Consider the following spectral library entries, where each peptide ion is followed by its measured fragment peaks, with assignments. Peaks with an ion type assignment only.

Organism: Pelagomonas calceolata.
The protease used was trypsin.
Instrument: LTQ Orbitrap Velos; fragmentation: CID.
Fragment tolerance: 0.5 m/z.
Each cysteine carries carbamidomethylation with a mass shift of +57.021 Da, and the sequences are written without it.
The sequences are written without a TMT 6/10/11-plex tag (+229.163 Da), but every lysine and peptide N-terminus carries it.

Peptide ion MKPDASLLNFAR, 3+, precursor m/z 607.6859
<peaks>
466.00 ... 10000 <b4++>
891.61 ... 3030 <y8>
715.24 ... 2251 <b9++>
892.62 ... 1359 <y8 iso1>
545.08 ... 1307 <b6++>
731.27 ... 853 <y11++>
788.89 ... 847 <b10++>
824.05 ... 843 <b11++>
658.03 ... 597 <b8++>
1103.68 ... 580 <y10>
361.20 ... 422 <b1>
501.50 ... 321 <b5++>
1104.63 ... 318 <y10 iso1>
820.56 ... 284 <y7>
507.35 ... 248 <y4>
620.41 ... 245 <y5>
733.50 ... 214 <y6>
</peaks>
ID confidence: high, 99%